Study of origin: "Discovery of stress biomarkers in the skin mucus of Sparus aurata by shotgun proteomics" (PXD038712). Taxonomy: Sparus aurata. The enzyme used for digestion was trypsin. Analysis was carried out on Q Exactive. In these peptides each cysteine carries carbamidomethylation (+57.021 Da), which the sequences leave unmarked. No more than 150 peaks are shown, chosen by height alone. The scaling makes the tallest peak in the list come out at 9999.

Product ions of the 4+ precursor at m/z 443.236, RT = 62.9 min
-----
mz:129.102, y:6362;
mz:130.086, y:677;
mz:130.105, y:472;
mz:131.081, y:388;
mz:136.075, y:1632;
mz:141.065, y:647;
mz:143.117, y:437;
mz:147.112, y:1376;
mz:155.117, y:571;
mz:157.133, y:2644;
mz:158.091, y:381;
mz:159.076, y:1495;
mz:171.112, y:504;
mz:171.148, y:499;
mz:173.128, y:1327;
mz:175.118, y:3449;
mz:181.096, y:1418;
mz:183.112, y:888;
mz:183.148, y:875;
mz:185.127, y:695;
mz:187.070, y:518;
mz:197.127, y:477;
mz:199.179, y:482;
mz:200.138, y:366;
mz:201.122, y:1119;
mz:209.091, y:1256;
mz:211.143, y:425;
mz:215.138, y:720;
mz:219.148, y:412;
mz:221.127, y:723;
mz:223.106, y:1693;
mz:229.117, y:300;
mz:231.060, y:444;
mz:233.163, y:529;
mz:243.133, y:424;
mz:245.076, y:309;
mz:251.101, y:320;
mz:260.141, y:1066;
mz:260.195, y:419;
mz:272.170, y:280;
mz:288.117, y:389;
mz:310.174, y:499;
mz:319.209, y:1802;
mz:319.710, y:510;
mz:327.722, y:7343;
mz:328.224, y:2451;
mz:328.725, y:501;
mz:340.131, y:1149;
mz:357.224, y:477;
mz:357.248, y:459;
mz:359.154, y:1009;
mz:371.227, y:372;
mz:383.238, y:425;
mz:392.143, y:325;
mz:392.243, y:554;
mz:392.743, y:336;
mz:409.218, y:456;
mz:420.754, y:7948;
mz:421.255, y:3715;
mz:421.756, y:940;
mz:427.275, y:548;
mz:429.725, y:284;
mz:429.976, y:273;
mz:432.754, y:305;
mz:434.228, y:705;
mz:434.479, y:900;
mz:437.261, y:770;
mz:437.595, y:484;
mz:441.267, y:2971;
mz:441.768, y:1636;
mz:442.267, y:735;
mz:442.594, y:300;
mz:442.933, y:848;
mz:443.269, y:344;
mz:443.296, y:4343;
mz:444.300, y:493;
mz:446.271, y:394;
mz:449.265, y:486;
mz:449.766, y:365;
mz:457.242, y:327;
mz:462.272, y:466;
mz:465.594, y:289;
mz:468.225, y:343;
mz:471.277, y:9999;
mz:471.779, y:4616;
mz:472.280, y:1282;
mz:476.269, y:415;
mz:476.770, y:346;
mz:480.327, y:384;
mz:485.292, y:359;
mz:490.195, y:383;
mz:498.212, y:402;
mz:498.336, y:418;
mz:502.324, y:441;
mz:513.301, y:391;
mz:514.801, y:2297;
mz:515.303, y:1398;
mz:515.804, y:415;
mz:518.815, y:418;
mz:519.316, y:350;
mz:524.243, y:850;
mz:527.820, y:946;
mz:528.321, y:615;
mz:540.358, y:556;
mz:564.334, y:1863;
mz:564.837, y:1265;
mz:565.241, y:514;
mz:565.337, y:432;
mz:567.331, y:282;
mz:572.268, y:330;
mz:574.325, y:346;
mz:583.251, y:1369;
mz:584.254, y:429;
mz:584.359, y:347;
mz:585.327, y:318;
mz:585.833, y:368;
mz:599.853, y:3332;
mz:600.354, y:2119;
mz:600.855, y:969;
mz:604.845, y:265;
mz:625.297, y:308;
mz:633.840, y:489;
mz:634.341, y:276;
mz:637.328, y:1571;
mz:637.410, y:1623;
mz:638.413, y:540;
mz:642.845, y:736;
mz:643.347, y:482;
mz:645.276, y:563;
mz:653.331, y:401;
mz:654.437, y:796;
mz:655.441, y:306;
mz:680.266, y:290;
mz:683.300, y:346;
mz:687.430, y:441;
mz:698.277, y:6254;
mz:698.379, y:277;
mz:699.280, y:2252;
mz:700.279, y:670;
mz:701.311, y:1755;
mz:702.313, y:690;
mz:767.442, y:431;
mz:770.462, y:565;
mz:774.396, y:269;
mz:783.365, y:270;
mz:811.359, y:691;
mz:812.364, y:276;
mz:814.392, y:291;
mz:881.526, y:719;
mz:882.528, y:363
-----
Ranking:
1. EPMKDDLTGEPLIRR [99%]
PTMs: none
Chemical formula: C75H128N22O25S
Intensity explained: 52%
Bonds covered: 8 of 14
Order taken from the database: E1-K4, P11-R14
Identified fragments:
131.081: int TG-CO
141.065: int TG-H2O
158.091: y1-NH3
159.076: int TG
175.118: y1
183.148: int PL-CO
187.070: int GE
197.127: int LT-H2O
201.122: int DL-CO
209.091: b2-H2O
211.143: int PL
215.138: int LT
229.117: int DL
231.060: int DD
260.141: int MK
288.117: int TGE
319.209: y5-NH3++
319.710: y5-NH3++ isotope
327.722: y5++
328.224: y5++ isotope
328.725: y5++ 2nd isotope
340.131: b3-H2O
359.154: int KDD
383.238: y6-H2O++
392.243: y6++
392.743: y6++ isotope
420.754: y7++
421.255: y7++ isotope
421.756: y7++ 2nd isotope
427.275: y3-NH3
462.272: y8-H2O++
468.225: b4-H2O
471.277: y8++
471.779: y8++ isotope
472.280: y8++ 2nd isotope
480.327: int PLIR
490.195: int MKDD
518.815: y9-H2O++
519.316: y9-H2O++ isotope
527.820: y9++
528.321: y9++ isotope
540.358: y4-NH3
583.251: b5-H2O
584.254: b5-H2O isotope
585.327: y10++
585.833: y10++ isotope
633.840: y11-H2O++
634.341: y11-H2O++ isotope
637.410: y5-NH3
638.413: y5-NH3 isotope
642.845: y11++
643.347: y11++ isotope
654.437: y5
655.441: y5 isotope
698.277: b6-H2O
698.379: y12-NH3++
699.280: b6-H2O isotope
700.279: b6-H2O 2nd isotope
811.359: b7-H2O
812.364: b7-H2O isotope